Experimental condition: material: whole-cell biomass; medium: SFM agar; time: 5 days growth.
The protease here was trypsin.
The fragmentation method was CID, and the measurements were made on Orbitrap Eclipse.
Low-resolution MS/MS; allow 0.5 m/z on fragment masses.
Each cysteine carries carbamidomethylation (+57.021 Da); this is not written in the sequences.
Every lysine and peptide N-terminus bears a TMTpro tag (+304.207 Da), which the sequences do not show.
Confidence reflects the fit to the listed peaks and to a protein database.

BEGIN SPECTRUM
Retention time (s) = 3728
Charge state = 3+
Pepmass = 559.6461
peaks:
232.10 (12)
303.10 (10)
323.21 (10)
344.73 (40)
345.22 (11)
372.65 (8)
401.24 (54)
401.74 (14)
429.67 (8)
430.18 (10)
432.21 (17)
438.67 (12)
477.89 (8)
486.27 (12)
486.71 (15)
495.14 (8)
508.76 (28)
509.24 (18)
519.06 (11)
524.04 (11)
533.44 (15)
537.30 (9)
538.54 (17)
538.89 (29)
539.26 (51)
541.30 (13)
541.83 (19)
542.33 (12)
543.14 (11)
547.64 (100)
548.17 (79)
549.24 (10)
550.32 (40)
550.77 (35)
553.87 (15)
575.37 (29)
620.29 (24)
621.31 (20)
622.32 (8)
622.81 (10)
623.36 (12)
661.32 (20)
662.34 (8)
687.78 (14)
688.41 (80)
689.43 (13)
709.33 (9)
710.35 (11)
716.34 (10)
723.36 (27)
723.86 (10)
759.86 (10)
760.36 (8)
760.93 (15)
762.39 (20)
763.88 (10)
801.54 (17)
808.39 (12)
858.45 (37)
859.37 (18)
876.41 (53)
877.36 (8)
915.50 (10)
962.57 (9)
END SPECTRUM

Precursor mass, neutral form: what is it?
Take the m/z, subtract 1.00728, multiply what remains by 3, and you get 1675.916 Da.

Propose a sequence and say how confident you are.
{"GVNILNTTQEAGR": 0.99}

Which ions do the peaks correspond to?
232.10 [y2], 303.10 [y3], 344.73 [b4²⁺], 401.24 [b5²⁺], 432.21 [y4], 438.67 [y8²⁺], 508.76 [b7²⁺], 550.32 [b8-H2O²⁺], 553.87 [precursor-H2O³⁺], 575.37 [b3], 623.36 [b9²⁺], 661.32 [y6], 662.34 [y6 iso1], 687.78 [b10²⁺], 688.41 [b4], 689.43 [b4 iso1], 723.36 [b11²⁺], 762.39 [y7], 801.54 [b5], 876.41 [y8], 877.36 [y8 iso1], 915.50 [b6]

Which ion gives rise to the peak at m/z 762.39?
m/z 762.39 is y7: the last 7 residues (TTQEAGR), charge 1+.